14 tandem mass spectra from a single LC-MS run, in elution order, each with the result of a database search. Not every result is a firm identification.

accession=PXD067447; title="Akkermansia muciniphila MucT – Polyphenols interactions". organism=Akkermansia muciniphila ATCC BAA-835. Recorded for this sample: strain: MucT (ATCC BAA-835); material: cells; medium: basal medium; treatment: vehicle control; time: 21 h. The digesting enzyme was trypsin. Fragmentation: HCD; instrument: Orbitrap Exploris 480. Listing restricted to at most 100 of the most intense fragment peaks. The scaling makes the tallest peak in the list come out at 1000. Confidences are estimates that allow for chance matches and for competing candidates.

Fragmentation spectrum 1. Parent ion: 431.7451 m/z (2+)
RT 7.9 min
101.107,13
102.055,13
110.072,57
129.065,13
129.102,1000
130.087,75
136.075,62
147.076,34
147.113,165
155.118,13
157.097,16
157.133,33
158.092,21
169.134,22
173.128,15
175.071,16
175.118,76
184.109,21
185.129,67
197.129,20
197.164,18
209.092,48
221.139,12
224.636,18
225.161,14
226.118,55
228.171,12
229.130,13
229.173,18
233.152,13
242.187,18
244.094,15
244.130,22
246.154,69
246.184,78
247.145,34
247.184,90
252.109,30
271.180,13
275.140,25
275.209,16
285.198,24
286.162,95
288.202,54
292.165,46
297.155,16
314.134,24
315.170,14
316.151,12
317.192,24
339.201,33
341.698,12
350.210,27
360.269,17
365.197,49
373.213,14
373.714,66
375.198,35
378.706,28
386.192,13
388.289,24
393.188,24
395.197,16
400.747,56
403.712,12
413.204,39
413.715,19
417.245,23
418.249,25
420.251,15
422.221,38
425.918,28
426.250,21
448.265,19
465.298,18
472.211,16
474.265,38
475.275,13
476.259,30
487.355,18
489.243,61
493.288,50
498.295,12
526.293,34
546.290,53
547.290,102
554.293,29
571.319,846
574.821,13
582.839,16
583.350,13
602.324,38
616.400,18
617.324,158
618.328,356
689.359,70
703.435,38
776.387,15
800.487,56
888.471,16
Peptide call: YKPVEAR (highly likely, 95%)
Monoisotopic mass: 861.4709 Da
Error: +5.6 ppm
Protein's organism: Akkermansia muciniphila
Observed mass: 861.476 Da
Peak assignments:
ion	m/z
y5	571.319
b5	617.324
y5 2+	286.162
y1	175.118
y2	246.154
imm(Y)	136.075
b2	292.165
y4	474.265
y3	375.198
y5-NH3	554.293
y6 2+	350.210
b2-NH3	275.140
y1-NH3	158.092
imm(E)	102.055
y2-NH3	229.130
imm(K)	101.107
y6-NH3 2+	341.698
Looks chimeric with: KINHPSEVLKK/3 at m/z 431.59, with y1 147.113, b2 242.187, y2 275.209, y3 388.289, y4 487.355, b4 493.288, y5 616.400, y6 703.435, y7 800.487

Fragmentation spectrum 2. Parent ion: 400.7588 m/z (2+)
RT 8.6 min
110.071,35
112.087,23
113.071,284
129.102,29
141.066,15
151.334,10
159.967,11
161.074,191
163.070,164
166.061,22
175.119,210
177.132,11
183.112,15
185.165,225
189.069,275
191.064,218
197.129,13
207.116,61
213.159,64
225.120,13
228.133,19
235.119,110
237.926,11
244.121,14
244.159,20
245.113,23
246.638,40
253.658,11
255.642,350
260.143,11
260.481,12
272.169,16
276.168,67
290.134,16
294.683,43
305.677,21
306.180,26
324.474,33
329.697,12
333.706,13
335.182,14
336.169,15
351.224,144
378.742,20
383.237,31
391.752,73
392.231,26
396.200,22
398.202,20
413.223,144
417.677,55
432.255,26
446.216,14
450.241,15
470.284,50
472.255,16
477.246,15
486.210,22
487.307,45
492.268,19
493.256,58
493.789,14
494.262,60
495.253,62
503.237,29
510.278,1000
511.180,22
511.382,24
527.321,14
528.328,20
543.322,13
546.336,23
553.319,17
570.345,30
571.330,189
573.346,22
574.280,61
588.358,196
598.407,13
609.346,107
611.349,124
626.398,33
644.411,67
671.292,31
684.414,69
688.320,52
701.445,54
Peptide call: VLTGVRR (less likely, 35%); else none of these (more likely than not, 65%)
Observed mass: 799.503 Da
Peak assignments:
ion	m/z
a2	185.165
y1	175.119
y5	588.358
y5-NH3	571.330
y6 2+	351.224
precursor-H2O 2+	391.752
y6-NH3	684.414
b2	213.159
y6	701.445
y4-NH3	470.284
y4	487.307
y5 2+	294.683
b6	626.398
y5-H2O	570.345
imm(R-NH3)	112.087
y4 2+	244.159
a6	598.407

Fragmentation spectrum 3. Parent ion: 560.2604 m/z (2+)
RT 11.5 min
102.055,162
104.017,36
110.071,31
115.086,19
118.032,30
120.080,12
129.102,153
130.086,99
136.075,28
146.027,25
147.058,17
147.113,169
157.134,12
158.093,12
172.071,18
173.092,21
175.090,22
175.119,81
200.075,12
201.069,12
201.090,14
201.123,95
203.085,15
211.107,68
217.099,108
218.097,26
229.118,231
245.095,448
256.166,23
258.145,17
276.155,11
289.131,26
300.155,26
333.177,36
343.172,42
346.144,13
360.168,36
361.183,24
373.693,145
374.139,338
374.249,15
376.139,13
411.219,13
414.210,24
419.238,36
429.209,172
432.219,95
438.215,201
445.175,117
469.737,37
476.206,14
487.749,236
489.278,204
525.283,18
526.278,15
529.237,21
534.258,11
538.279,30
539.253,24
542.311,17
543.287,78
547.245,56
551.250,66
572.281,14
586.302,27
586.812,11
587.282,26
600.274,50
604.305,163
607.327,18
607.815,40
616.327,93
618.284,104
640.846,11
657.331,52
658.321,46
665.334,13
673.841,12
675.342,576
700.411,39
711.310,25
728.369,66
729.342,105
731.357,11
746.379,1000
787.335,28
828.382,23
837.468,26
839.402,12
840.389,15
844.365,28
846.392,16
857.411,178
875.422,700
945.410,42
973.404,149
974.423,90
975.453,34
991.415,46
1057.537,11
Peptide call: TATSPAAEDEK (less likely, 30%); else none of these (more likely than not, 70%)
Observed mass: 1118.506 Da
Peak assignments:
ion	m/z
y1	147.113
imm(E)	102.055
y1-H2O	129.102
b10	973.404
b8	729.342
y1-NH3	130.086
precursor-H2O 2+	551.250
a10	945.410
b9	844.365
y8-H2O	828.382
b2	173.092
y2-H2O	258.145
y8	846.392
y2	276.155

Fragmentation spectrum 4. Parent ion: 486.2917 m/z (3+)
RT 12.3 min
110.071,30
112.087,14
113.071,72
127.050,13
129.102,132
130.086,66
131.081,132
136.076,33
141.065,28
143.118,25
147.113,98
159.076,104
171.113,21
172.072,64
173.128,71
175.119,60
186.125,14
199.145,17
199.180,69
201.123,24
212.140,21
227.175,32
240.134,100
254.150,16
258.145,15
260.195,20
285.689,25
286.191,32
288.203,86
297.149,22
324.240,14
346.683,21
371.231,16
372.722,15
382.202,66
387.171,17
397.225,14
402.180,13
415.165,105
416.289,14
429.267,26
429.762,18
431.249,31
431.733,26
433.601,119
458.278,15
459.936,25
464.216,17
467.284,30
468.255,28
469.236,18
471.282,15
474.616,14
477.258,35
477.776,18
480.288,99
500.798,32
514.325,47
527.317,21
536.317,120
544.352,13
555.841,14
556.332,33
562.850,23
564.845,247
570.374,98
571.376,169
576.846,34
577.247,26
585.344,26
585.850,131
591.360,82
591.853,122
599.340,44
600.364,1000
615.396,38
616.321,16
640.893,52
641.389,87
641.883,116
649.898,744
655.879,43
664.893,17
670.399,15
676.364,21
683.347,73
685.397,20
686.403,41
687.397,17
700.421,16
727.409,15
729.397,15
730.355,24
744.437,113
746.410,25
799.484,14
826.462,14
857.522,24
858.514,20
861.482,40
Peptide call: GTVATGRIERGVIK (highly likely, 95%)
Monoisotopic mass: 1455.8522 Da
Error: +0.8 ppm
Protein's organism: Akkermansia muciniphila
Observed mass: 1455.853 Da
Peak assignments:
ion	m/z
y11 2+	600.364
y12 2+	649.898
y10 2+	564.845
a2	131.081
y1-H2O	129.102
y11-NH3 2+	591.853
y12 3+	433.601
b2	159.076
b3-H2O	240.134
precursor-H2O 3+	480.288
y1	147.113
y12-NH3 2+	641.389
y11-H2O 2+	591.360
int TV-CO	173.128
y1-NH3	130.086
y12-H2O 2+	640.893
y9 2+	514.325
b12 2+	599.340
b13 2+	655.879
y10-NH3 2+	556.332
y13 3+	467.284
b2-H2O	141.065
int VA-CO	143.118
int TV	201.123
int VA	171.113
y2	260.195
b6-H2O	469.236
y13 2+	700.421
b3	258.145
y10-H2O 2+	555.841
imm(R-NH3)	112.087
y4	416.289

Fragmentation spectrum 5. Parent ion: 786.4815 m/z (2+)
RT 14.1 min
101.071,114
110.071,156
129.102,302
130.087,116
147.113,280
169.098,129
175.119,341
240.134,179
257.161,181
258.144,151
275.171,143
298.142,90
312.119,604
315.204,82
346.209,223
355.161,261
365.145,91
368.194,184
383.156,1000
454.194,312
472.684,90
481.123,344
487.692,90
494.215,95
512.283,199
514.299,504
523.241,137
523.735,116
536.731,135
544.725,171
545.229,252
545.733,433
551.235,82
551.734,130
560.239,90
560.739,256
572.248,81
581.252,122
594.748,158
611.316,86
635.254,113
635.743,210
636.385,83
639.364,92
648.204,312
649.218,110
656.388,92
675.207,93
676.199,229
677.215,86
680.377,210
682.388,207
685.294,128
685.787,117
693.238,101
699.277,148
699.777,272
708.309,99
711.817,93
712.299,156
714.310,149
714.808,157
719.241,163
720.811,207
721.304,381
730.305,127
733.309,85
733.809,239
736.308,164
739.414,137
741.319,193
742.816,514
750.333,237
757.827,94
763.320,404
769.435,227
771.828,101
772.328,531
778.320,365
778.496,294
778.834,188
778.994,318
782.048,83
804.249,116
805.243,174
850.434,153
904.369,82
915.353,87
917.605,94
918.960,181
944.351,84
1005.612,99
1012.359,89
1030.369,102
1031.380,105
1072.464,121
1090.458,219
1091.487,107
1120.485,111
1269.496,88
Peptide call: no peptide assigned
Observed mass: 1570.948 Da

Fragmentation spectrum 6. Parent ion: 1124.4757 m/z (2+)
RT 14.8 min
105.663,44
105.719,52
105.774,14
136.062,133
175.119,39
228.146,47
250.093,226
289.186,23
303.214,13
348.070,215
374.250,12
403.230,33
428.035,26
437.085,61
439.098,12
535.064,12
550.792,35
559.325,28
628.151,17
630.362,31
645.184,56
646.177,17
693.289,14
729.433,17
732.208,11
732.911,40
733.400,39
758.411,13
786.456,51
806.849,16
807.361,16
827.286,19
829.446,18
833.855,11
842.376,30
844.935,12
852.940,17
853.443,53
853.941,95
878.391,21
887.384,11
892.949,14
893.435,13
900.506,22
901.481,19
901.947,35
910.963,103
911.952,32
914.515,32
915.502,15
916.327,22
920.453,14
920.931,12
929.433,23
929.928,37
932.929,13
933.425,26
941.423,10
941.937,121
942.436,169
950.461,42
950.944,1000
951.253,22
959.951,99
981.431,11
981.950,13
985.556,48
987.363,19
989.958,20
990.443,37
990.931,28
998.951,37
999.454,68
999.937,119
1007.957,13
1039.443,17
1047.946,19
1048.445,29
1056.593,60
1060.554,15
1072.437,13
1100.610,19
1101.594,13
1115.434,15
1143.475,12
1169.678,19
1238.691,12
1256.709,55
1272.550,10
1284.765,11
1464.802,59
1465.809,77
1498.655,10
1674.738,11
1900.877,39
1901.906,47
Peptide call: not identified
Observed mass: 2246.937 Da

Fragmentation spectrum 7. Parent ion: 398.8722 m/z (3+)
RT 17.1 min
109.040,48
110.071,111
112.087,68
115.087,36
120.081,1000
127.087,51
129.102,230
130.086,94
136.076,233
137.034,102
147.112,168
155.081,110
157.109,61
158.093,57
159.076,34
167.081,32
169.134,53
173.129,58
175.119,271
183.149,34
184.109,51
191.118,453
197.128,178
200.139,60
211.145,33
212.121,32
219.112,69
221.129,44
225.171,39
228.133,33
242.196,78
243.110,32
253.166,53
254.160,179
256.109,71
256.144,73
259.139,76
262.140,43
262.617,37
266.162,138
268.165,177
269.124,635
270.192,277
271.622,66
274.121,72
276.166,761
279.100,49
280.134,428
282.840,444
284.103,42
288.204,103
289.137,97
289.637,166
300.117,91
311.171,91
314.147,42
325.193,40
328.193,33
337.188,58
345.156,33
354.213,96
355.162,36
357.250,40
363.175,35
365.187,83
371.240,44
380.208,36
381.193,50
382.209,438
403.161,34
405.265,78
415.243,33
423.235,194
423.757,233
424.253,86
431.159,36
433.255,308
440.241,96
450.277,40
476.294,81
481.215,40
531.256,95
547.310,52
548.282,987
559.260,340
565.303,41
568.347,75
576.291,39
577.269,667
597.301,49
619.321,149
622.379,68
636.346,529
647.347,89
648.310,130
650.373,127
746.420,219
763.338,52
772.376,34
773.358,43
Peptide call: none found
Observed mass: 1193.595 Da

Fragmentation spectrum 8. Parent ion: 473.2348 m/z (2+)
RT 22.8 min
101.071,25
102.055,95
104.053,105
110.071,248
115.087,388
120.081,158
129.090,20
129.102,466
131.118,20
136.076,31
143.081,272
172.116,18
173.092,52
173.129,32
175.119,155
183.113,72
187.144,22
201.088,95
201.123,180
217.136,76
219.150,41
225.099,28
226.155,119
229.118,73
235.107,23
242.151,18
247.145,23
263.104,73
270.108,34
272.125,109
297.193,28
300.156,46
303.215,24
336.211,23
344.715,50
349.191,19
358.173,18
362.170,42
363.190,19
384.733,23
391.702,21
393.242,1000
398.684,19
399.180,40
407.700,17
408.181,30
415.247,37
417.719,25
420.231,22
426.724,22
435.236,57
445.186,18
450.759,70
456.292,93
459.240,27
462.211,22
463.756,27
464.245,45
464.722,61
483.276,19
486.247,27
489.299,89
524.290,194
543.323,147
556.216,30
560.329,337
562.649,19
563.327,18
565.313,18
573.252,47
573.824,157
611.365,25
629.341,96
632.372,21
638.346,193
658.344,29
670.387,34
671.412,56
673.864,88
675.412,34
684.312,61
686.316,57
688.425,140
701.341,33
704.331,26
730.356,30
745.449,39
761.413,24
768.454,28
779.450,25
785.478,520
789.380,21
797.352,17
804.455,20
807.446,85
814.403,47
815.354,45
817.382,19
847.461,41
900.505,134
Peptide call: not identified
Observed mass: 944.455 Da
Some peaks fit a peptide that may have been co-isolated: AAEVFDPKAWKR/3 at m/z 473.26, with b2 143.081, y1 175.119, b3 272.125, y2 303.215, y4 560.329, y5 688.425, y6 785.478, y7 900.505

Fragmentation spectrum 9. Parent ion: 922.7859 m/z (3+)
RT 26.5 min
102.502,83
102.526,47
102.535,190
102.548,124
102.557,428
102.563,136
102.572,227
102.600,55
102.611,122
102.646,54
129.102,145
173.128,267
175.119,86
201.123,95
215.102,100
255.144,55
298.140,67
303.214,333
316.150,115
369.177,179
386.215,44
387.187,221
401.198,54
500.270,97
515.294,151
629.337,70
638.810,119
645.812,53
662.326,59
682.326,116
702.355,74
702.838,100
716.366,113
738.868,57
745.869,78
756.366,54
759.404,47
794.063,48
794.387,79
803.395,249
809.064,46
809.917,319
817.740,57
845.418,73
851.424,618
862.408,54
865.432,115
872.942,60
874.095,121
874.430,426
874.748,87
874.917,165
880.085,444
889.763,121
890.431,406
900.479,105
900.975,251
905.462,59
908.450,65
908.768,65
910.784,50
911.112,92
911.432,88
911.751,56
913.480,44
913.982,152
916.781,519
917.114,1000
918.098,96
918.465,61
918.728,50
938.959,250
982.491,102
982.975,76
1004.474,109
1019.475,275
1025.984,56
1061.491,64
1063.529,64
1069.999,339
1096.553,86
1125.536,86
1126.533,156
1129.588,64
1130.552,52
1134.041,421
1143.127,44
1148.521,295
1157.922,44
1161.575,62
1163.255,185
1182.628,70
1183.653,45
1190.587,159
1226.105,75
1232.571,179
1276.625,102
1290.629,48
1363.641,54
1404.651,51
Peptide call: unknown
Observed mass: 2765.336 Da

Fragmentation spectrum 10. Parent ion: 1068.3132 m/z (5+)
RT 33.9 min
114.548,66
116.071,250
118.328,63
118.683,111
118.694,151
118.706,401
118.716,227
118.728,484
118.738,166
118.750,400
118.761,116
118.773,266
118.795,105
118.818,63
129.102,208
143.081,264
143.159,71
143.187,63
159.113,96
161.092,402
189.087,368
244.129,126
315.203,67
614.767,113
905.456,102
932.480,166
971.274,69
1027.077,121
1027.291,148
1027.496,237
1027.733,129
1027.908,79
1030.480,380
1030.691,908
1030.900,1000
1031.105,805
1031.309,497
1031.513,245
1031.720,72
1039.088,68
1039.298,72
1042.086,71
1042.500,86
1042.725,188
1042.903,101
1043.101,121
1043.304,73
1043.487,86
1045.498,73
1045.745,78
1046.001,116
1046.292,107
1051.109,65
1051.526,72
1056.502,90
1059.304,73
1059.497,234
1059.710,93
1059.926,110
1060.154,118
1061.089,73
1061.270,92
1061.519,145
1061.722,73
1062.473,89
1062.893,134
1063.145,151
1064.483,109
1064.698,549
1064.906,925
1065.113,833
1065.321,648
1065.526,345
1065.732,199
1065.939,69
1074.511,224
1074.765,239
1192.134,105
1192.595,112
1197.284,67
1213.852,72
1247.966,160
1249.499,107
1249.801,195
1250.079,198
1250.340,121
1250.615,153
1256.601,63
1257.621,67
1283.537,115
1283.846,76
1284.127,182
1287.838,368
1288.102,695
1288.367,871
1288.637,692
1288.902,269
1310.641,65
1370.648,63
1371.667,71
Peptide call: no peptide assigned
Observed mass: 5336.530 Da

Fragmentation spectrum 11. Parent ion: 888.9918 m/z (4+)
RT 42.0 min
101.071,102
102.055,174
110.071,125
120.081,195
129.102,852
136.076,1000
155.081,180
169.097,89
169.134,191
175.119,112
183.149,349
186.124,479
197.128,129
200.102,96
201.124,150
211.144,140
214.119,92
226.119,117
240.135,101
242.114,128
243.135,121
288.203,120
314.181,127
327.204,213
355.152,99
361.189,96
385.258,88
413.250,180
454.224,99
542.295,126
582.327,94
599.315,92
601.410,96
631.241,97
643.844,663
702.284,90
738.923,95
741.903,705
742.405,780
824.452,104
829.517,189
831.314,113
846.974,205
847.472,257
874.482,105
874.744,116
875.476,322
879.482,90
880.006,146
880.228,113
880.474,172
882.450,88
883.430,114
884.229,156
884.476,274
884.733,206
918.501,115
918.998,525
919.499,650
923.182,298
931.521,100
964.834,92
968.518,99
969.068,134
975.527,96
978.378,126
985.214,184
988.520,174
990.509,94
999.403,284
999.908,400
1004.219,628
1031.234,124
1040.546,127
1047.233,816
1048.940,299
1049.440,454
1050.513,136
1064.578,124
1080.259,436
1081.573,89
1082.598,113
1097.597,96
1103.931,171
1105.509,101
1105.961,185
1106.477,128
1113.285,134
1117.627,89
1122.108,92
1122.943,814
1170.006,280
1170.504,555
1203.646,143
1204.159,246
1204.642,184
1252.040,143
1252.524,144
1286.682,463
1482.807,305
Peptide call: unknown
Observed mass: 3551.938 Da

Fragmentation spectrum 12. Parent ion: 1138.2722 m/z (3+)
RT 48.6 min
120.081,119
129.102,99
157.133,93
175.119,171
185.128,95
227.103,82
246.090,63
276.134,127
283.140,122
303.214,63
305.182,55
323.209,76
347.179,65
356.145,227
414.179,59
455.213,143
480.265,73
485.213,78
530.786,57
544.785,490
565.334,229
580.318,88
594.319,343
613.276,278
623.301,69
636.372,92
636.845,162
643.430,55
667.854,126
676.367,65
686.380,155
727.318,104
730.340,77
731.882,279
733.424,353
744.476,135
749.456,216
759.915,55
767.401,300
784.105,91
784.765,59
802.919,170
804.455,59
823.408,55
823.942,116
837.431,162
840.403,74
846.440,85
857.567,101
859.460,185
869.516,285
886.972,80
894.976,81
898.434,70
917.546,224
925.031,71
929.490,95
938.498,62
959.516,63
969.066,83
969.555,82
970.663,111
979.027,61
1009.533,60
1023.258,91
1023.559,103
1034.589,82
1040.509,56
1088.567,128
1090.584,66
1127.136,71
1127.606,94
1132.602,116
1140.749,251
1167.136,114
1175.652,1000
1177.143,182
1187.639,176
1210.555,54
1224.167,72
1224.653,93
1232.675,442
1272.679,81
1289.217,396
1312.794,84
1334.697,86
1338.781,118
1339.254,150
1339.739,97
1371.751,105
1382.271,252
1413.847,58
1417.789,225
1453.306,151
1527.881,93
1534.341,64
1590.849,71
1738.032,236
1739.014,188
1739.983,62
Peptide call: no confident match
Observed mass: 3411.795 Da

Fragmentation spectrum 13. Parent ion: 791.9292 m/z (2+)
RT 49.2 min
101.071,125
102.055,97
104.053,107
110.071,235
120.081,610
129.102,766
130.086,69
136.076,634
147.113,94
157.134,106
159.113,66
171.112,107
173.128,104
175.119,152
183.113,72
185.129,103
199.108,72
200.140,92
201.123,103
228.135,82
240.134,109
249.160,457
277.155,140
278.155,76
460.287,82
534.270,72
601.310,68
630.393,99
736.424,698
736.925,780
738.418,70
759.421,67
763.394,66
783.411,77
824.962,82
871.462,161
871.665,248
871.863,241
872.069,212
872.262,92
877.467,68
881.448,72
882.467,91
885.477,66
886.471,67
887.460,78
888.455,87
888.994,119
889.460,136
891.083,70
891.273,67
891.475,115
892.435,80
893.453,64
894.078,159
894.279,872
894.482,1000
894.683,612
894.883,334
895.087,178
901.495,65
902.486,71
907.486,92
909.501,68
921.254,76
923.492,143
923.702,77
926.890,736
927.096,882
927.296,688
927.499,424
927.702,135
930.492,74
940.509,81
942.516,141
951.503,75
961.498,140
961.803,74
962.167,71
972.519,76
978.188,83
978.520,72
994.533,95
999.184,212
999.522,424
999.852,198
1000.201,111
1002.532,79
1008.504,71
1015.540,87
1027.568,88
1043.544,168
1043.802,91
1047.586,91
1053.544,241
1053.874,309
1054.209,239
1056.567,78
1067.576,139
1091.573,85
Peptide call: no reliable match
Observed mass: 1581.844 Da

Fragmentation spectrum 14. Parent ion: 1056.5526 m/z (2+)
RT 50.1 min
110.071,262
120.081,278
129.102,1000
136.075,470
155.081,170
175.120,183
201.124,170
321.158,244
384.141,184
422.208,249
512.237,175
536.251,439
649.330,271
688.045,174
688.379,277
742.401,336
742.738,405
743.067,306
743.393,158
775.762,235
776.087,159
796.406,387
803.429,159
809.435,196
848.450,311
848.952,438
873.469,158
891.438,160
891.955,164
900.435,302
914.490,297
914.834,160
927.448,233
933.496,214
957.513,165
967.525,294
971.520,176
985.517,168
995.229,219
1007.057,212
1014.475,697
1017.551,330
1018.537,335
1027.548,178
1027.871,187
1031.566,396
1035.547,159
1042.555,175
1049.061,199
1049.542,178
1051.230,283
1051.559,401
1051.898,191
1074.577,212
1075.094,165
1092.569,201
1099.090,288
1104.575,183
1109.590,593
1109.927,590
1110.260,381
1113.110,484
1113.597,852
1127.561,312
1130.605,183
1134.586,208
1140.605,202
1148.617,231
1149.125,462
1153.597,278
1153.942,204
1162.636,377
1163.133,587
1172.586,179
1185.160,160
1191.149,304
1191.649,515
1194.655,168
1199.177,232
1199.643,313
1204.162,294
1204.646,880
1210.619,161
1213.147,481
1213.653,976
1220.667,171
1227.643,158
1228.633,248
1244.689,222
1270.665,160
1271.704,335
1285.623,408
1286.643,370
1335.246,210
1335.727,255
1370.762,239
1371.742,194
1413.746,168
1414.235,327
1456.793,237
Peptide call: unknown
Observed mass: 2111.091 Da